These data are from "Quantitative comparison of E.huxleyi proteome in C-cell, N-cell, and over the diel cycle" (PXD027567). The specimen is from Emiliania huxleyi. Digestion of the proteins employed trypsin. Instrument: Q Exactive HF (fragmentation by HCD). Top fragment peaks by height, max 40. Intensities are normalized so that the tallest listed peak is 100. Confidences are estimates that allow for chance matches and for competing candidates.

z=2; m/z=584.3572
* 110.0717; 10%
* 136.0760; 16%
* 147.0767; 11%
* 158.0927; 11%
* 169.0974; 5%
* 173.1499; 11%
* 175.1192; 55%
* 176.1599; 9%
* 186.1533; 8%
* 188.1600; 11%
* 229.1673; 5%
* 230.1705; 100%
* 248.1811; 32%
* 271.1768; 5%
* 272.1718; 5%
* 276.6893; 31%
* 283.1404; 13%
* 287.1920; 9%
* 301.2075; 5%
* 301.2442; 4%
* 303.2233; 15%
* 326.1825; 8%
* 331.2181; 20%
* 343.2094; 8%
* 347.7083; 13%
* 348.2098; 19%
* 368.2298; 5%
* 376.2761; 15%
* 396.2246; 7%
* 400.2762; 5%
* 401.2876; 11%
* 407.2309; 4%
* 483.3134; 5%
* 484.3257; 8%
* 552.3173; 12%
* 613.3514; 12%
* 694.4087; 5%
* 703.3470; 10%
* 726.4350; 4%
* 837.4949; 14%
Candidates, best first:
1. [TMT6plex]-TPGQIVPAR (confidence 99%)
Molecular formula: C49[13C]4H91N14[15N]O14
Matched intensity: 49%
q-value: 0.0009
Measured neutral mass: 1166.700 Da
Peak labels: 175.1192 y1, 343.2094 y3, 837.4949 y8, 331.2181 b1, 613.3514 b4, 726.4350 b5, 158.0927 y1-NH3, 326.1825 y3-NH3, 303.2233 a1, 400.2762 a2, 283.1404 int. PGQ, 396.2246 int. PGQI, 230.1705 intact tag